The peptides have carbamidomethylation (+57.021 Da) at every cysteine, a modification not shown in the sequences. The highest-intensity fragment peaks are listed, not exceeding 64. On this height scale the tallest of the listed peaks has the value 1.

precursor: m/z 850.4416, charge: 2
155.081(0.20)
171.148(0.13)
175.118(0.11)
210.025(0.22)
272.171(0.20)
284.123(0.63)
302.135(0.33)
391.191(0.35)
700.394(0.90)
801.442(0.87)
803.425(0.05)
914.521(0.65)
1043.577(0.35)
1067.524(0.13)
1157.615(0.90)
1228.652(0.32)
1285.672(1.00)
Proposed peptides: {"ATELGANEITPIVSER": "90%"}
Modifications: none
Formula: C72H122N20O27
Mass error: -6.0 ppm
Share of listed intensity explained: 90%
Backbone bonds with an ion: 10 of 15
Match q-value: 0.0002
From protein: Ribosomal RNA small subunit methyltransferase E (rsmE, Q88D43)
Neutral mass: 1698.869 Da
Stretches of unproven order: A1-E3, P11-V13, S14-E15
Assigned peaks:
b2-H2O	155.081
y1	175.118
b3-H2O	284.123
b3	302.135
y3	391.191
y6	700.394
y7	801.442
y8	914.521
y9	1043.577
y10	1157.615
y11	1228.652
y12	1285.672

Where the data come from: Source organism: Pseudomonas putida KT2440. Recorded for this sample: strain: PaW85 (KT2440 isogenic); material: whole cells; genotype: rluA deletion; medium: M9 glucose + casamino acids; time: mid-log phase. Proteolysis was carried out with trypsin. The instrument was LTQ Orbitrap XL.